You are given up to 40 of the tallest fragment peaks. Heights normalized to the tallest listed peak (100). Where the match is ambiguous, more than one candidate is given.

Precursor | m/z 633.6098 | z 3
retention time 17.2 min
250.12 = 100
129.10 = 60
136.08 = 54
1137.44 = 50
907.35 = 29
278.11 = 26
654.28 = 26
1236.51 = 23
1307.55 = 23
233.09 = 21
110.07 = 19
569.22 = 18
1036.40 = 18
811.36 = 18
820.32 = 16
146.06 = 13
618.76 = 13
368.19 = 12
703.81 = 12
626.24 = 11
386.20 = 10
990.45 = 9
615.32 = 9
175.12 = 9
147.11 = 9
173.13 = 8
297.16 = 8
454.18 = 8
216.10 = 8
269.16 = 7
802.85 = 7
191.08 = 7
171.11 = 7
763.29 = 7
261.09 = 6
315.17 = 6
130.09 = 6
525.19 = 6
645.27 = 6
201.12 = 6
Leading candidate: NYGGTVAVTESGHTC(cys)QR
Probability: 0.85
Runners-up: something unlisted (confidence 0.15)
PTMs: cysteinylation on C15
Backbone bonds with an ion: 11 of 16
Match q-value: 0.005
Precursor neutral mass: 1897.808 Da
Order not fixed by the main ion series: N1-Y2, G3-T5, G12-H13, C15-Q16
Annotation:
175.12,y1
525.19,y3
626.24,y4
820.32,y6
907.35,y7
454.18,y7++
1036.40,y8
1137.44,y9
569.22,y9++
1236.51,y10
618.76,y10++
1307.55,y11
654.28,y11++
703.81,y12++
811.36,y15++
278.11,b2
645.27,y11-H2O++
261.09,b2-NH3
250.12,a2
171.11,int. VA
173.13,int. TV-CO
201.12,int. TV
216.10,int. GGT
315.17,int. GGTV
110.07,Imm-H
136.08,Imm-Y

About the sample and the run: For digestion, trypsin was used. For these measurements the instrument was Q Exactive HF-X.